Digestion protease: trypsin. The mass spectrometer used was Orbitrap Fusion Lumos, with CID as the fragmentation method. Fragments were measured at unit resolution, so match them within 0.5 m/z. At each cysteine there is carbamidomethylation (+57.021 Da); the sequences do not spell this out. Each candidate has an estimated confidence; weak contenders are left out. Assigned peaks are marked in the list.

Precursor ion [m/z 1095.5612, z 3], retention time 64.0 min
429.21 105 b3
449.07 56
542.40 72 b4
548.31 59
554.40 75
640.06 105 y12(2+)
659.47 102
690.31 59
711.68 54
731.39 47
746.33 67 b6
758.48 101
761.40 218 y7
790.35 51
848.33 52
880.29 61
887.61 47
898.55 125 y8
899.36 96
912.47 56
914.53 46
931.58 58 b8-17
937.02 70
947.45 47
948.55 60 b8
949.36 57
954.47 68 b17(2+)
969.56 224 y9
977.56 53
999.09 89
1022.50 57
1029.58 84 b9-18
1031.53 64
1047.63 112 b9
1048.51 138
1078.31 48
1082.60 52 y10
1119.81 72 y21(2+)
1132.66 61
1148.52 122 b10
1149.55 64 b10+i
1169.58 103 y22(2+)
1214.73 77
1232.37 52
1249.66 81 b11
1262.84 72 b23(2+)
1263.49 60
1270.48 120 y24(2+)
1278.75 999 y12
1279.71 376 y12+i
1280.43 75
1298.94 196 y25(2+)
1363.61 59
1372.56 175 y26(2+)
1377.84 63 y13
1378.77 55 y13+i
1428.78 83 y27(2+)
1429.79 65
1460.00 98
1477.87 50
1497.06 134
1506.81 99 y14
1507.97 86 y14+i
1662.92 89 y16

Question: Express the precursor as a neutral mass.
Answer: 3283.662 Da, where the mass equals 3 times (m/z − 1.00728).

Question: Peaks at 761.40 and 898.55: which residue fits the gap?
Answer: A residue mass of 137.06, that of histidine (H), matches the observed gap of 137.15.

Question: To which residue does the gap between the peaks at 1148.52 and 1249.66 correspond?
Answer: Subtraction gives 101.14, which matches the residue mass of threonine (T) (101.05).

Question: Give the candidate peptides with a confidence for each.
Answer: YQHLFGTTVTTPLYGVEVPVIAHPAAEMDK
Confidence: 0.99